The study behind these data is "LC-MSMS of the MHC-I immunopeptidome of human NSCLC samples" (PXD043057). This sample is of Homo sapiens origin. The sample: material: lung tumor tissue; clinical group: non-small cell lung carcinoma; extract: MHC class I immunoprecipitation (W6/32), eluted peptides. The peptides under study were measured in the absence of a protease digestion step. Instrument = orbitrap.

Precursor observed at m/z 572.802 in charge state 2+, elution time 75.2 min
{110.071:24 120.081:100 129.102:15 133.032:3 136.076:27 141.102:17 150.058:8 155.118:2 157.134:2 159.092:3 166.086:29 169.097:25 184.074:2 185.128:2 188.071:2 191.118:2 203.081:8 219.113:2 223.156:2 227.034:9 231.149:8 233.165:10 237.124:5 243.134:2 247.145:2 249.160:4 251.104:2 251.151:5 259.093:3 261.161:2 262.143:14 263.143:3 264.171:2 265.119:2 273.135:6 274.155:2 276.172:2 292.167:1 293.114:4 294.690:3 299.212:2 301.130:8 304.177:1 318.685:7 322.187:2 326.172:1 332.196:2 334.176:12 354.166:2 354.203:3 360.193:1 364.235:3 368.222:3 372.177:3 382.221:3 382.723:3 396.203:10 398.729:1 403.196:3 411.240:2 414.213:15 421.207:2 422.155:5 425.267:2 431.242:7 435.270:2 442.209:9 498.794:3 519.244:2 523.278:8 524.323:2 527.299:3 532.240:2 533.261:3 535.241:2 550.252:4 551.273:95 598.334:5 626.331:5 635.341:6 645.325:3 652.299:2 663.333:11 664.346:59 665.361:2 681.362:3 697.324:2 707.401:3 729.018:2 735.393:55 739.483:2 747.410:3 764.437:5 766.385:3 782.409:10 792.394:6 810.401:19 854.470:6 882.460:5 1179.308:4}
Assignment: HYLHLAFLM
Assignment confidence: almost certain
Close rivals: none in contention
PTMs: none
Molecular formula: C56H81N13O11S
Theoretical neutral mass: 1143.5899 Da
Matched intensity: 50%
Cleavages seen: 6 of 8
Source protein: Protein EVI2A (EVI2A, P22794)
Observed mass: 1143.589 Da
Annotated peaks:
* 150.058 = y1
* 263.143 = y2
* 301.130 = b2
* 414.213 = b3
* 551.273 = b4
* 735.393 = b6
* 882.460 = b7
* 396.203 = b3-H2O
* 533.261 = b4-H2O
* 273.135 = a2
* 523.278 = a4
* 707.401 = a6
* 854.470 = a7
* 157.134 = internal LA-CO
* 185.128 = internal LA
* 191.118 = internal AF-CO
* 219.113 = internal AF
* 223.156 = internal LH-CO
* 233.165 = internal FL-CO
* 251.151 = internal LH
* 261.161 = internal FL
* 322.187 = internal HLA
* 332.196 = internal LAF
* 364.235 = internal LHL
* 435.270 = internal LHLA
* 527.299 = internal YLHL
* 110.071 = imm H
* 120.081 = imm F
* 136.076 = imm Y
Probable co-eluting peptide: KYEELFPAF (2+, m/z 572.29): y1 166.086, y2 237.124, b2 292.167, y3 334.176, b3 421.207, b4 550.252, b5 663.333, b6 810.401